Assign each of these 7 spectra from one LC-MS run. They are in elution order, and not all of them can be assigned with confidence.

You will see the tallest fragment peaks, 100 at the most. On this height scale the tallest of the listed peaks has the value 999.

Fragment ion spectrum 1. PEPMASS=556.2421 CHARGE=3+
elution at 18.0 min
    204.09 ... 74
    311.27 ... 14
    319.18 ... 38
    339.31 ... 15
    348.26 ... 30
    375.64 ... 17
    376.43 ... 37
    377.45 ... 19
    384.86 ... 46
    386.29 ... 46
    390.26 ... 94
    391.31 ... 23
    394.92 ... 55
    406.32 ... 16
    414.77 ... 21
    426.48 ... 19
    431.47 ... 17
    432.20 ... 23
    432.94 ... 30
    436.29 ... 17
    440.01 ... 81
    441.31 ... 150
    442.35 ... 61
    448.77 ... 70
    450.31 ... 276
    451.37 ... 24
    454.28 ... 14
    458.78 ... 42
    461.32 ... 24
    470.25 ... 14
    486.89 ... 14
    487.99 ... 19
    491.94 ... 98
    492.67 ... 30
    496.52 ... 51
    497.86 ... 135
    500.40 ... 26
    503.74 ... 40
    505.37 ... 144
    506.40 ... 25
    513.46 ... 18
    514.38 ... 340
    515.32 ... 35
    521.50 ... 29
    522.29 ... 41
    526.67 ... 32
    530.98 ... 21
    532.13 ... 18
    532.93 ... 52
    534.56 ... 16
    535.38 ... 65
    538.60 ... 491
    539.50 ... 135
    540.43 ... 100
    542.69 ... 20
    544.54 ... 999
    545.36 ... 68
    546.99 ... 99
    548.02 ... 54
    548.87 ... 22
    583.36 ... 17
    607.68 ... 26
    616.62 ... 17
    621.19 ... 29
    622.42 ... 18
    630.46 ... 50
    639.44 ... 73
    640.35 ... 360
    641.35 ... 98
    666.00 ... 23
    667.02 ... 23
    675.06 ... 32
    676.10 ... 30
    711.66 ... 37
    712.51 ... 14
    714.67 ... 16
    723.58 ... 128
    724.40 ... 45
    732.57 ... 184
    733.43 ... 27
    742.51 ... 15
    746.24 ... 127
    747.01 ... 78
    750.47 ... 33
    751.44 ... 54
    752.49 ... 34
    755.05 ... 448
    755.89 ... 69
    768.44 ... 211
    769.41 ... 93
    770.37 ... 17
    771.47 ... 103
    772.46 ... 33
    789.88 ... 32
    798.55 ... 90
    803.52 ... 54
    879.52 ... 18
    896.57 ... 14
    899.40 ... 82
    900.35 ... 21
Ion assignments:
mz,ion
319.18,y3 +N[Deamidated]GK
390.26,y4 +A
768.44,y7 +QSY
448.77,y8(2+) +Q
755.05,y14(2+)
798.55,y15(2+) +S
771.47,b8
899.40,b9 +Q
450.31,b9(2+)
732.57,b14(2+)
751.44,y7-NH3
440.01,y8-H2O(2+)
441.31,b9-H2O(2+)
723.58,b14-H2O(2+)
505.37,b10-H2O(2+) or y9-H2O(2+)
514.38,y9(2+) or b10(2+)
640.35,y6 or b7
391.31,y4 13C
752.49,y7-NH3 13C
769.41,y7 13C
772.46,b8 13C
900.35,b9 13C
Sequences that fit:
1. ASSAHEGMQQSYAN[Deamidated]GK	confident, 98%
Mods: deamidation on N14
Mass error: -0.5 ppm

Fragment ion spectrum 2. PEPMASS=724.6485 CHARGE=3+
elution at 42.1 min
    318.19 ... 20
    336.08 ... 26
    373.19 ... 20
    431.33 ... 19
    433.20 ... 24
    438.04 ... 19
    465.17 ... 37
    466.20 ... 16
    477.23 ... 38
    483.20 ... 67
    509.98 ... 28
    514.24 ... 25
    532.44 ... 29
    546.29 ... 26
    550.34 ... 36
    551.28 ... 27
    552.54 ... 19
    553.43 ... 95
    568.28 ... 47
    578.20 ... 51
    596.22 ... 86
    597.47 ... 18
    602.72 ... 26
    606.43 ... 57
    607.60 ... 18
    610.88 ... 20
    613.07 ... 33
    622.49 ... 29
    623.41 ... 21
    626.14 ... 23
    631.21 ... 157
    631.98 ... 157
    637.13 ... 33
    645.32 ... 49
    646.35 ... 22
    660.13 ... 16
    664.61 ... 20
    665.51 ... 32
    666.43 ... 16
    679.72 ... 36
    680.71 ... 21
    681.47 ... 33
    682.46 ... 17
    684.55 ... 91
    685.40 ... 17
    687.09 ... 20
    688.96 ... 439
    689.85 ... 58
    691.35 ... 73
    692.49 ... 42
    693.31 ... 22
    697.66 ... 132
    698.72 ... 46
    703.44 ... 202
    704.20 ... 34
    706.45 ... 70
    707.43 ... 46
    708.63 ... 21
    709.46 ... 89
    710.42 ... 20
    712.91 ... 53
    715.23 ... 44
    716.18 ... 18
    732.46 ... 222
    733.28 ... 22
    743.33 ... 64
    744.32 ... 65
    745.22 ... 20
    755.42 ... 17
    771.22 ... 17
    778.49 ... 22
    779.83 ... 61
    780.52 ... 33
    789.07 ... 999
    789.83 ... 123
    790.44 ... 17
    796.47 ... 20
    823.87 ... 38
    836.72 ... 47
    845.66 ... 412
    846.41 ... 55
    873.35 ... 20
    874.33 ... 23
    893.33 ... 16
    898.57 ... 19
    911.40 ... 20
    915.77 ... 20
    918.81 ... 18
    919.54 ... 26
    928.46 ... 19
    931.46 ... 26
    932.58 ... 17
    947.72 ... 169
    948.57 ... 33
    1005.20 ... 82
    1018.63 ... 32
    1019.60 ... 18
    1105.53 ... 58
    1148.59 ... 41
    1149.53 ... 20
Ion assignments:
mz,ion
477.23,y4
606.43,y5 +E
743.33,y6 +H
874.33,y7 +M
931.46,y8 +G
1018.63,y9 +S
1105.53,y10 +S
553.43,y10(2+)
631.21,y12(2+) +GV
688.96,y13(2+) +N[Deamidated]
732.46,y14(2+) +S
789.07,y15(2+) +L
845.66,y16(2+) +I
947.72,y18(2+) +GM[Oxidation]
1005.20,y19(2+) +D
336.08,b3 +YDG
483.20,b4 +M[Oxidation]
596.22,b5 +I
709.46,b6 +L
607.60,y5 13C
710.42,b6 13C
932.58,y8 13C
1019.60,y9 13C
Sequences that fit:
1. YDGM[Oxidation]ILSN[Deamidated]GVSSGMHESQSR	confident, 99%
Mods: oxidation on M4 and deamidation on N8
Mass error: -1.0 ppm

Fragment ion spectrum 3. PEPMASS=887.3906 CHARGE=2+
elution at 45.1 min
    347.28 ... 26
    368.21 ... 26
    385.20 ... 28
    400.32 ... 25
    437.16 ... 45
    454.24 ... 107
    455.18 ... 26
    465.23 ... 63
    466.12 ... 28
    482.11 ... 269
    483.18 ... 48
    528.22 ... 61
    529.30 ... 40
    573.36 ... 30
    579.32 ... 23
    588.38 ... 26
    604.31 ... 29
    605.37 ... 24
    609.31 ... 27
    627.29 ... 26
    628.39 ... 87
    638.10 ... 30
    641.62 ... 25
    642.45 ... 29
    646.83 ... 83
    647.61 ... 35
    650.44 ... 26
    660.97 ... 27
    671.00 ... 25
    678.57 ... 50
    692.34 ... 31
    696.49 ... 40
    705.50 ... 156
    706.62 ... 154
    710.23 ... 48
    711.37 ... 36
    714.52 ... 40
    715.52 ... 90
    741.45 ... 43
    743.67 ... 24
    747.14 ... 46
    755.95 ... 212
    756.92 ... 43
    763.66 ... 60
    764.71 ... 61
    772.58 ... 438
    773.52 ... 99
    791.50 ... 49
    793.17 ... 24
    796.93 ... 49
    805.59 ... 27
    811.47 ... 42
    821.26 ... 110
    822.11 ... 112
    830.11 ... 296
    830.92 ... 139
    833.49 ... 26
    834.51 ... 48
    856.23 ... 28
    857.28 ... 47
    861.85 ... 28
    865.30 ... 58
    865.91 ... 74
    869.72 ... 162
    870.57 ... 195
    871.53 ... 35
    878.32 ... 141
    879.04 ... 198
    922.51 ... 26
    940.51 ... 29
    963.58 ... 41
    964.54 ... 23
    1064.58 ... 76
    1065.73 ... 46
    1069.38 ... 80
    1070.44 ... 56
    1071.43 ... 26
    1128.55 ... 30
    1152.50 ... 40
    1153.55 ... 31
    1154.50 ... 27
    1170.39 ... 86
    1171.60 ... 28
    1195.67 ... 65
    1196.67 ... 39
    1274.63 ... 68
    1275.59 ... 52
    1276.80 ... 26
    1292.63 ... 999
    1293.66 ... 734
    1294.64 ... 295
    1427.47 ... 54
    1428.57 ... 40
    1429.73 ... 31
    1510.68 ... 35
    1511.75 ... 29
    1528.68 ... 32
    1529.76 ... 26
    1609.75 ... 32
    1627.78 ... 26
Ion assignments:
mz,ion
347.28,y3 +TVK
604.31,y5 +WA
705.50,y6 +T
834.51,y7 +E
963.58,y8 +E
1064.58,y9 +T
1195.67,y10 +M
1292.63,y11 +P
646.83,y11(2+)
715.52,y12(2+) +H
772.58,y13(2+) +N
830.11,y14(2+) +D
482.11,b4
579.32,b5 +P
710.23,b6 +M
811.47,b7 +T
940.51,b8 +E
1069.38,b9 +E
1170.39,b10 +T
1427.47,b12 +WA
1528.68,b13 +T
1627.78,b14 +V
400.32,y4-H2O
1274.63,y11-H2O
465.23,b4-NH3
692.34,b6-H2O
1152.50,b10-H2O
1510.68,b13-H2O
755.95,b13-H2O(2+)
1609.75,b14-H2O
454.24,a4
878.32,precursor-H2O(2+)
483.18,b4 13C
964.54,y8 13C
1065.73,y9 13C
1070.44,b9 13C
1196.67,y10 13C
1293.66,y11 13C
1428.57,b12 13C
1511.75,b13-H2O 13C
1529.76,b13 13C
Sequences that fit:
1. N[Deamidated]DNHPMTEETWATVK	possible, 60%
2. NDN[Deamidated]HPMTEETWATVK	unlikely, 35%

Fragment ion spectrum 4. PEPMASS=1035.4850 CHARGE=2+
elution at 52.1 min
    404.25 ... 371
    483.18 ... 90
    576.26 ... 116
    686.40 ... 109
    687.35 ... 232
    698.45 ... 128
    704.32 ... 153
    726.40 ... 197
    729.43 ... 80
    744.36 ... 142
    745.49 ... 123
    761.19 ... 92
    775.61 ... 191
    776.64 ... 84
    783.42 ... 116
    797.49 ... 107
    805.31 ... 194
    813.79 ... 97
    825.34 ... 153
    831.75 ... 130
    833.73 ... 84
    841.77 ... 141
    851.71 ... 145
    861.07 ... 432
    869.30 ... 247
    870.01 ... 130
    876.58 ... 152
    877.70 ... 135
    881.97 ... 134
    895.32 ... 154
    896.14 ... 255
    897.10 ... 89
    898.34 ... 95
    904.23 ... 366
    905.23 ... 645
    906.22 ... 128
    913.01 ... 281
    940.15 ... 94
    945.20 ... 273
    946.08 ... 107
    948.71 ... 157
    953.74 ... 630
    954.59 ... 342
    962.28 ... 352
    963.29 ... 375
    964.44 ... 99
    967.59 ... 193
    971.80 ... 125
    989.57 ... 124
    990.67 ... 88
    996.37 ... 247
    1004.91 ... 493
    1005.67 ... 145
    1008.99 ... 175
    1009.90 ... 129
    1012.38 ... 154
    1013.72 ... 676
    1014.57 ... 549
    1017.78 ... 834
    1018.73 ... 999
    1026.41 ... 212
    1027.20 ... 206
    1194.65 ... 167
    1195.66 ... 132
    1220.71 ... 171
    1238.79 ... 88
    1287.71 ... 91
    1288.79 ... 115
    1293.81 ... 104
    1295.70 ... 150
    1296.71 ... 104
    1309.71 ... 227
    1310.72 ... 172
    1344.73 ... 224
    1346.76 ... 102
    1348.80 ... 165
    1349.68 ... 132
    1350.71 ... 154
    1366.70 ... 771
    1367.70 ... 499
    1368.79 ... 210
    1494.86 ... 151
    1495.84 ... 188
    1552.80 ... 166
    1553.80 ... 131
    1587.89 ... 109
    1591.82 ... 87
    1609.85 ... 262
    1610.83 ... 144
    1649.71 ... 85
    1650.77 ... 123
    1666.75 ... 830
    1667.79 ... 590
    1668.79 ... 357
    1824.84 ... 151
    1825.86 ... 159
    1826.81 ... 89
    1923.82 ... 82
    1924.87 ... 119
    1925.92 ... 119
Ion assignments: no ion series assigned
Sequences that fit: unknown

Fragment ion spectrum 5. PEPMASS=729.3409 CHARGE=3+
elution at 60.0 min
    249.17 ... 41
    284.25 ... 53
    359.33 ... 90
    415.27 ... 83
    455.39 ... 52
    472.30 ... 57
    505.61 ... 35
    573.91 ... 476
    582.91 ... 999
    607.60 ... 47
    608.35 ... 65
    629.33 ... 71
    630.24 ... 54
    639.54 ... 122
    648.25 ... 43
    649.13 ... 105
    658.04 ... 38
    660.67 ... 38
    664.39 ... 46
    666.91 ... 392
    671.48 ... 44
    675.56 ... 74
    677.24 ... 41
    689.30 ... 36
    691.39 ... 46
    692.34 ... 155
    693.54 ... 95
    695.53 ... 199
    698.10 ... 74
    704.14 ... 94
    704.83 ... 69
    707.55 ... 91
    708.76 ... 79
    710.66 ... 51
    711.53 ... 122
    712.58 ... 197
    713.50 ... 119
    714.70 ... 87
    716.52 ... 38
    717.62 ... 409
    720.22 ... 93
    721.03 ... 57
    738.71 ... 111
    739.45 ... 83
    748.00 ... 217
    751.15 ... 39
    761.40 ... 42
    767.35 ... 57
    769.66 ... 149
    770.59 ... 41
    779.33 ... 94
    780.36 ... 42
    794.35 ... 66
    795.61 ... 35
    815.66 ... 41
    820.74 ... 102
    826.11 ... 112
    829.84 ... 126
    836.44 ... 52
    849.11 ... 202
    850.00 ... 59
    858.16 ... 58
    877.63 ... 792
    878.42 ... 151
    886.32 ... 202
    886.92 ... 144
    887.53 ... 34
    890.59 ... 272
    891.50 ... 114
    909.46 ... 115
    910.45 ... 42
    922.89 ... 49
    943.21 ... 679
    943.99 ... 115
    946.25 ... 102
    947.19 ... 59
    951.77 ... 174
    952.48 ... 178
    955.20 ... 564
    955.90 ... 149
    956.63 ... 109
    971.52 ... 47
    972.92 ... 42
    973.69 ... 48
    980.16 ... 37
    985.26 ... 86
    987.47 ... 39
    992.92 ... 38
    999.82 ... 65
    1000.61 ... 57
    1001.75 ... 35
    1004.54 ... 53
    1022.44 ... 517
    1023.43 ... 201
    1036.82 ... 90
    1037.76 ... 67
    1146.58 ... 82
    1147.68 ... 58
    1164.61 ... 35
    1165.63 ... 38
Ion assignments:
mz,ion
608.35,y6
794.35,y8 +GE
909.46,y9 +N[Deamidated]
1164.61,y12 +PGT
582.91,y12(2+)
748.00,y16(2+)
829.84,y17(2+) +Y
886.32,y19(2+) +GG
951.77,y20(2+) +M
284.25,b3 +GLI
415.27,b4 +M
472.30,b5 +G
692.34,b7 +GY
779.33,b8 +S
836.44,b9 +G
1022.44,b11 +GE
639.54,b14(2+) +PGT
985.26,b21(2+)
573.91,y12-H2O(2+)
666.91,y14-H2O(2+)
877.63,y19-H2O(2+)
761.40,b8-H2O
780.36,b8 13C
910.45,y9 13C
1023.43,b11 13C
Sequences that fit:
1. GLIMGGYSGGEPGTN[Deamidated]GEFSGVAK	probable, 95%
Mods: deamidation on N15
Mass error: +0.5 ppm

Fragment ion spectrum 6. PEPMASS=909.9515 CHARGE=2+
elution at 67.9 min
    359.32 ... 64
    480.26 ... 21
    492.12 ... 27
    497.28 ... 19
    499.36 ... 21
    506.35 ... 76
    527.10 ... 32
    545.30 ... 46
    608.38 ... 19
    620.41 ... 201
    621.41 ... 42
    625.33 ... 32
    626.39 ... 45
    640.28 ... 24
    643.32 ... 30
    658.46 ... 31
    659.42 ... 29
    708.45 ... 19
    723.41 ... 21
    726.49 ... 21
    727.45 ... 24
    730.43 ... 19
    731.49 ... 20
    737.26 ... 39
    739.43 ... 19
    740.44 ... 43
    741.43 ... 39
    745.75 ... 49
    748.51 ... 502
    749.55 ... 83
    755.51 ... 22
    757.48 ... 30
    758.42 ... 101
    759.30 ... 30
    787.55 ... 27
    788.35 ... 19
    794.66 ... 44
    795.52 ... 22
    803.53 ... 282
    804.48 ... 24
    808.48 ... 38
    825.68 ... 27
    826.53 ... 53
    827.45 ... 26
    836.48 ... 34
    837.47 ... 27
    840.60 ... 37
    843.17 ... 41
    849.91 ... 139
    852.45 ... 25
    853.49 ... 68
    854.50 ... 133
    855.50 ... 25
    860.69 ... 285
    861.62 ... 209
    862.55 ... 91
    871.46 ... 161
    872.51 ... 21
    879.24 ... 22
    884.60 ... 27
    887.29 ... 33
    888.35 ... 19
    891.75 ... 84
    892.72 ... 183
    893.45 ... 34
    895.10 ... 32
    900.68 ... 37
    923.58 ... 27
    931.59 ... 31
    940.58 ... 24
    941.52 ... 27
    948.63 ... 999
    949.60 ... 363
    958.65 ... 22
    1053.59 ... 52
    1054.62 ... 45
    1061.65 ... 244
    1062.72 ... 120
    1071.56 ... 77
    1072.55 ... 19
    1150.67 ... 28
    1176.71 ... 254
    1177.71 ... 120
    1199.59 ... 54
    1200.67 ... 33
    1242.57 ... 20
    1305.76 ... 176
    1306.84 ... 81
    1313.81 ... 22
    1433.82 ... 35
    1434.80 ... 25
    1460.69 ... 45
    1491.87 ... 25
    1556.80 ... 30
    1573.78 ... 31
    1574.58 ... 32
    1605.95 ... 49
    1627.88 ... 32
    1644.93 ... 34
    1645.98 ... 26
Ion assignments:
mz,ion
359.32,y3 +IAR
506.35,y4 +F
620.41,y5 +N
748.51,y6 +Q
861.62,y7 +I
948.63,y8 +S
1061.65,y9 +I
1176.71,y10 +D
1305.76,y11 +E
1433.82,y12 +Q
1605.95,y14 +N[Deamidated]G
803.53,y14(2+)
860.69,y15(2+) +N
643.32,b6
758.42,b7 +D
871.46,b8 +I
1071.56,b10 +SI
1199.59,b11 +Q
1313.81,b12 +N
1460.69,b13 +F
1573.78,b14 +I
1644.93,b15 +A
731.49,y6-NH3
931.59,y8-NH3
497.28,b5-NH3
625.33,b6-H2O
626.39,b6-NH3
740.44,b7-H2O
853.49,b8-H2O
854.50,b8-NH3
941.52,b9-NH3
1053.59,b10-H2O
1556.80,b14-NH3
1627.88,b15-NH3
621.41,y5 13C
749.55,y6 13C
759.30,b7 13C
855.50,b8-NH3 13C
862.55,y7 13C
872.51,b8 13C
949.60,y8 13C
1062.72,y9 13C
1072.55,b10 13C
1177.71,y10 13C
1200.67,b11 13C
1306.84,y11 13C
1434.80,y12 13C
1645.98,b15 13C
Sequences that fit:
1. VNN[Deamidated]GQEDISIQNFIAR	probable, 90%
2. VNNGQ[Deamidated]EDISIQNFIAR	unlikely, 5%
Mods: deamidation on N3
Mass error: -1.3 ppm

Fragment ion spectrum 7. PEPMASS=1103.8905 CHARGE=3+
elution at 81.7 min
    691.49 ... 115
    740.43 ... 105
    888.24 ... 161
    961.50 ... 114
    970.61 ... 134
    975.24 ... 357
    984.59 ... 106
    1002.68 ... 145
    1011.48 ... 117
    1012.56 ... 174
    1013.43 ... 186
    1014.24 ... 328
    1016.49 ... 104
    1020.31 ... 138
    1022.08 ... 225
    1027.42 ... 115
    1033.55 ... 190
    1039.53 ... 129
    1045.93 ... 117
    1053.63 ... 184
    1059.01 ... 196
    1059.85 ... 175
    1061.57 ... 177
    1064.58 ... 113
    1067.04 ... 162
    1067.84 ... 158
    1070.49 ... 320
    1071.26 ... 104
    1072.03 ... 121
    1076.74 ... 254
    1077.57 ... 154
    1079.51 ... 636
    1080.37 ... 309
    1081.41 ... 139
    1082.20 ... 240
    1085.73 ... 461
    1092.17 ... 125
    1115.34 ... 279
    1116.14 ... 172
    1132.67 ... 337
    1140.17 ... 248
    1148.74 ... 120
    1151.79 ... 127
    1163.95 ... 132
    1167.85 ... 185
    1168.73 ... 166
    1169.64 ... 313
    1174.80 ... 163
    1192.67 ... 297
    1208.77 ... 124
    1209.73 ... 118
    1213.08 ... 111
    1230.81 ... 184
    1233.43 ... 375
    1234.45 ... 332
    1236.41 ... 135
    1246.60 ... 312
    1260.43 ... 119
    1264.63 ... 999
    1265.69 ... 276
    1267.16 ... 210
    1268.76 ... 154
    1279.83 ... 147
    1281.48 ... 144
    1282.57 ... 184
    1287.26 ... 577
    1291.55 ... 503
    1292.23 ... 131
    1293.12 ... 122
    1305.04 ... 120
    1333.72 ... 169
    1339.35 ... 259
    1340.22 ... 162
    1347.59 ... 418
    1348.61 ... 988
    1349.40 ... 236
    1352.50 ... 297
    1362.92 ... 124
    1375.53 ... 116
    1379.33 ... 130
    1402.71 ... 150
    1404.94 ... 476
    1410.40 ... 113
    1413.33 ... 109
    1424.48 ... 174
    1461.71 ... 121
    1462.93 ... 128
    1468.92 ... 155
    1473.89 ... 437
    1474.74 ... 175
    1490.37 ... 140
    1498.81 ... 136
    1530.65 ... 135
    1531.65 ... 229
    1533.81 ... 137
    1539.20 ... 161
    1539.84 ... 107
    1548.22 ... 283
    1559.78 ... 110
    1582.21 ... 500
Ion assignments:
mz,ion
1079.51,y9
1192.67,y10 +I
1533.81,y13 +IDL
1115.34,y20(2+)
1264.63,b13
1002.68,b20(2+)
1352.50,b26(2+)
1473.89,b28(2+) +NE
1582.21,b30(2+) +DT
1246.60,b13-H2O
1080.37,y9 13C
1265.69,b13 13C
Sequences that fit:
1. IGATTVEGM[Oxidation]GFAIPISDVIDLINDLMNEDTK as its M+1 isotope	possible, 55%

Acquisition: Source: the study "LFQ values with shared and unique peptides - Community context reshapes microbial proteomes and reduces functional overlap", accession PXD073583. Sample conditions: medium: YCFA medium. Proteolysis was carried out with trypsin. Fragmentation method: CID. The fragment scans are low resolution (about ±0.5 m/z).